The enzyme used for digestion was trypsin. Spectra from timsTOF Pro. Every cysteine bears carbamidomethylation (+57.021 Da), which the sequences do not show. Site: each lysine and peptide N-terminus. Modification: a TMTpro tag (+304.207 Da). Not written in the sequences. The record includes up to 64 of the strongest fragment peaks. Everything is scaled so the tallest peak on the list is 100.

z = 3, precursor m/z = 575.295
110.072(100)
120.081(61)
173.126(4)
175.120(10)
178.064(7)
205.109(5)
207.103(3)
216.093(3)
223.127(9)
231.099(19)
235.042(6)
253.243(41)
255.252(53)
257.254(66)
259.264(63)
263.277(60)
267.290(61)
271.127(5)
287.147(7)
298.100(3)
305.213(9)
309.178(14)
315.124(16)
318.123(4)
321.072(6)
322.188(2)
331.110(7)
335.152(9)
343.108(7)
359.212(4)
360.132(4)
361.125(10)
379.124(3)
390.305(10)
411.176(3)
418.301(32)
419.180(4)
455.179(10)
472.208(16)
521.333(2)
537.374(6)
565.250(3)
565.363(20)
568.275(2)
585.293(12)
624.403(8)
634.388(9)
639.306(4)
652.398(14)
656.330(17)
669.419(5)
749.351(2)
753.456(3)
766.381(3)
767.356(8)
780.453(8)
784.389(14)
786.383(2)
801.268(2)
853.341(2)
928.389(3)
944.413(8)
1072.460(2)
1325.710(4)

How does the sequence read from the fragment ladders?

Precursor at m/z 575.295 and 3+, hence neutral mass 1722.863 Da.

y series | from C-terminus | start H2O + H+ (19.018):
y1 175.120: +156.102 = R
y2 335.152: +160.032 = C(+57.02)
y3 472.208: +137.056 = H
y4 585.293: +113.085 = L/I
y5 656.330: +71.037 = A
y6 784.389: +128.059 = Q
y7 944.413: +160.024 = C(+57.02)
y8 1072.460: +128.047 = Q
Last y ion to MH+: 651.41 = residues not identified by this step

The b series goes from the N-terminus, and its starting value is a proton (1.007):
b1 418.301: +417.294 = L/I with the terminal +304.21
b2 565.363: +147.062 = F
b3 652.398: +87.035 = S
b4 780.453: +128.055 = Q

This spectrum was matched to LFSQCQAIHCR, which has a computed mass of 1722.862 Da. Telling L from I takes more than these masses.

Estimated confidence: 99%
Marked peaks:
175.120,y1
335.152,y2
472.208,y3
585.293,y4
656.330,y5
784.389,y6
944.413,y7
1072.460,y8
418.301,b1
565.363,b2
652.398,b3
780.453,b4
318.123,y2-NH3
455.179,y3-NH3
568.275,y4-NH3
639.306,y5-NH3
767.356,y6-NH3
634.388,b3-H2O
766.381,b10-H2O(2+)
390.305,a1
537.374,a2
624.403,a3
322.188,int(AIH)
360.132,int(CQA)
110.072,Imm-H
120.081,Imm-F
305.213,whole tag